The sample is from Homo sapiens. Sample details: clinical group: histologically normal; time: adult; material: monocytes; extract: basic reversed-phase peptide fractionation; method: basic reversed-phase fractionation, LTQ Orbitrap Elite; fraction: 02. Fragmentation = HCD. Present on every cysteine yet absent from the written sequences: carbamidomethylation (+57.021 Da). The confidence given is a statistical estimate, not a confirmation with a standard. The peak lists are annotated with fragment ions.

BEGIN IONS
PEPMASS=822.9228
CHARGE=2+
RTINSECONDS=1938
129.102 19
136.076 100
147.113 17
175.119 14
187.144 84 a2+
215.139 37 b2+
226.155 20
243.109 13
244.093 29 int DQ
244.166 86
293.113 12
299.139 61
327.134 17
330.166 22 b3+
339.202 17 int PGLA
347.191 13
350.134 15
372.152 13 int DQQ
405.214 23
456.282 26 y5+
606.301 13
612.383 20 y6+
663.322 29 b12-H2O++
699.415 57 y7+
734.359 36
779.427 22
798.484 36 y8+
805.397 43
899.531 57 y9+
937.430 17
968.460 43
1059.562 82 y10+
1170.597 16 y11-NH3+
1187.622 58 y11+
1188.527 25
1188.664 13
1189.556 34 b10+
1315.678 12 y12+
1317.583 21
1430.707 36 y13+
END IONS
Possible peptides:
* TLDQQCTVSRPGLAV [near certain, 99%]
Calculated monoisotopic mass: 1643.8301 Da | Cleavages seen: 9 of 14